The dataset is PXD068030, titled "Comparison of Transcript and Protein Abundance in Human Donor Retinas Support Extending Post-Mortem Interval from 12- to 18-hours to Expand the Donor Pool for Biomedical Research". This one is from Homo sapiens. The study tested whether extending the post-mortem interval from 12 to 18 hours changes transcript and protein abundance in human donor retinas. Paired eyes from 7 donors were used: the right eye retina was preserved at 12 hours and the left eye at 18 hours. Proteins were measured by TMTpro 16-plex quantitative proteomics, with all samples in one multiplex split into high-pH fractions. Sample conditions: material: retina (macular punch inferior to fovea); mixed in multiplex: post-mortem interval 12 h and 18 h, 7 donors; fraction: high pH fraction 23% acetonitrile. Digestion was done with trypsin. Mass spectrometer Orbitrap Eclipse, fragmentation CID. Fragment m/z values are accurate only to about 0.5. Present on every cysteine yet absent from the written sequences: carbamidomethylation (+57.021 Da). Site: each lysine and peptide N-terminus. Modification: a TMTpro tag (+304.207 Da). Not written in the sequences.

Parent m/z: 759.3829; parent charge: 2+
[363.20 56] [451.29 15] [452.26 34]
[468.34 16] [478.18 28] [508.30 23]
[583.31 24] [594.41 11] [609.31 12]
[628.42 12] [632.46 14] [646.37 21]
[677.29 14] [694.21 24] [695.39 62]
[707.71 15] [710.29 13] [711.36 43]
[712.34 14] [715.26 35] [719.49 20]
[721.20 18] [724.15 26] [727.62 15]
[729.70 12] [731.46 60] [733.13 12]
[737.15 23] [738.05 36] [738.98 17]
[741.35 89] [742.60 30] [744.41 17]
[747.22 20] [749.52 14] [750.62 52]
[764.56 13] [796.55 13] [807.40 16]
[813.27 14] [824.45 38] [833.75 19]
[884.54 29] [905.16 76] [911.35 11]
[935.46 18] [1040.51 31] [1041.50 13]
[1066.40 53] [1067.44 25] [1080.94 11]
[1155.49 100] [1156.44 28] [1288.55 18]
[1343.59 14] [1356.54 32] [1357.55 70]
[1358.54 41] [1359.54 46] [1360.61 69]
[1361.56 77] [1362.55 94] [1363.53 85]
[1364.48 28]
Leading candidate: FMQISEDSTR (almost certain, 99%)
Mods: only the fixed ones | Calculated monoisotopic mass: 1516.7516 Da | Matched intensity: 33% | Bond coverage: 8 of 9 | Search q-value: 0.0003 | Species: Homo sapiens | Measured neutral mass: 1516.751 Da
Interpreted peaks:
[363.20 56][y(3)] [451.29 15][?] [452.26 34][b(1)]
[468.34 16][y(8) 2+] [478.18 28][y(4)] [508.30 23][?]
[583.31 24][b(2)] [594.41 11][?] [609.31 12][?]
[628.42 12][?] [632.46 14][?] [646.37 21][?]
[677.29 14][y(6)-NH3] [694.21 24][y(6)] [695.39 62][?]
[707.71 15][?] [710.29 13][?] [711.36 43][b(3)]
[712.34 14][b(3) 13C] [715.26 35][?] [719.49 20][?]
[721.20 18][?] [724.15 26][?] [727.62 15][?]
[729.70 12][?] [731.46 60][?] [733.13 12][?]
[737.15 23][?] [738.05 36][?] [738.98 17][?]
[741.35 89][?] [742.60 30][?] [744.41 17][?]
[747.22 20][?] [749.52 14][?] [750.62 52][precursor-H2O 2+]
[764.56 13][?] [796.55 13][a(4)] [807.40 16][y(7) or b(4)-NH3]
[813.27 14][?] [824.45 38][b(4)] [833.75 19][?]
[884.54 29][?] [905.16 76][?] [911.35 11][b(5)]
[935.46 18][y(8)] [1040.51 31][b(6)] [1041.50 13][b(6) 13C]
[1066.40 53][y(9)] [1067.44 25][y(9) 13C] [1080.94 11][?]
[1155.49 100][b(7)] [1156.44 28][b(7) 13C] [1288.55 18][?]
[1343.59 14][b(9)] [1356.54 32][?] [1357.55 70][?]
[1358.54 41][?] [1359.54 46][?] [1360.61 69][?]
[1361.56 77][?] [1362.55 94][?] [1363.53 85][?]
[1364.48 28][?]